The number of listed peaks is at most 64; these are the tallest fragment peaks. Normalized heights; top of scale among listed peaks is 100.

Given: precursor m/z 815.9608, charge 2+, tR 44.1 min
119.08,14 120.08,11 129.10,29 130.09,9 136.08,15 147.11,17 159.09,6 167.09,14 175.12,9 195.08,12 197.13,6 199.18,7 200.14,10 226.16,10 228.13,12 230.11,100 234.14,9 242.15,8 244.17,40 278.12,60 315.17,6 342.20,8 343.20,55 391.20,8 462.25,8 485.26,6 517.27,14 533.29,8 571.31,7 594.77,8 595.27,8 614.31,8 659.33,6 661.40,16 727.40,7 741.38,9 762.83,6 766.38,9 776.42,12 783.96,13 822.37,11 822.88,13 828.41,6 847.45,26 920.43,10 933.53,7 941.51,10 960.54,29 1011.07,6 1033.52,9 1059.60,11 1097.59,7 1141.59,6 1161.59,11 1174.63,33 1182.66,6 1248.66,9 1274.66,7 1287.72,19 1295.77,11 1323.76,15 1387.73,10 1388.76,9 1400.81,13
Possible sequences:
1) RNM(+15.99)LQFNLQILPK - probable
Theoretical neutral mass: 1629.9025 Da
Mass error: +2.8 ppm
Explained intensity: 24%
Bonds covered: 7 of 12
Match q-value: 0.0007
From protein: Eukaryotic translation initiation factor 3 subunit D (EIF3D, O15371)
Organism: Homo sapiens
Neutral mass: 1629.907 Da
Ions assigned: 120.08 imm(F), 129.10 y1-H2O, 130.09 y1-NH3, 147.11 y1, 226.16 y2-H2O, 244.17 y2, 517.27 b8(2+), 659.33 b5, 783.96 precursor-CH4SO(2+), 920.43 b7, 1033.52 b8, 1097.59 b9-CH4SO, 1161.59 b9, 1274.66 b10, 1323.76 b11-CH4SO, 1387.73 b11
Looks chimeric with: TQLIDVIADKADLSK (2+), giving 230.11 b2, 234.14 y2, 343.20 b3, 462.25 y4, 533.29 y5, 571.31 b5, 847.45 y8, 960.54 y9, 1059.60 y10, 1174.63 y11, 1287.72 y12

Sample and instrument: The sample was obtained from Homo sapiens. The sample: strain: HEK293T; material: cells; treatment: paclitaxel (mitotic arrest); time: mitosis; medium: DMEM with 10% fetal bovine serum; extract: anti-FLAG immunoprecipitation, in-gel digest. Digestion enzyme: trypsin. Which instrument and fragmentation? Q Exactive HF and HCD.